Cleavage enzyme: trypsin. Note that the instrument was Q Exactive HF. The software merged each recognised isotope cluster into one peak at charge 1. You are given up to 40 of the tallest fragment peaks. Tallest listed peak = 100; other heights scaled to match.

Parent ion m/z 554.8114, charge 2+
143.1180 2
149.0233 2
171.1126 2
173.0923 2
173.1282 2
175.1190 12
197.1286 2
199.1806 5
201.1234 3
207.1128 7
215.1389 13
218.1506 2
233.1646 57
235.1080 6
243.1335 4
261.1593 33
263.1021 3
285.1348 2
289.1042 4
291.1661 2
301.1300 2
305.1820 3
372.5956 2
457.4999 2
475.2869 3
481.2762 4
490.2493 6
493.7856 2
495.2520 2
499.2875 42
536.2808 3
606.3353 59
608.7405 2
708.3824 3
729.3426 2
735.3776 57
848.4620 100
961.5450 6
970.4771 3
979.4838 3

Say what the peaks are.
175.1190  y1 +R
606.3353  y5
735.3776  y6 +E
848.4620  y7 +L
961.5450  y8 +L
481.2762  y8++
261.1593  b2 +FL
233.1646  a2
215.1389  int LE-CO
243.1335  int LE

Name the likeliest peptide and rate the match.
{"FLLEGQVFR": "99%"}

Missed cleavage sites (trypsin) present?
The peptide contains none.

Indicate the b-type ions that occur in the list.
b2.

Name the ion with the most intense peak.
m/z 848.4620 is identified as y7, representing the last 7 residues (LEGQVFR), charge 1+.

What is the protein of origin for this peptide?
DEAH (Asp-Glu-Ala-His) box polypeptide 37 (Dhx37, Q6NZL1), residues 1060 to 1068.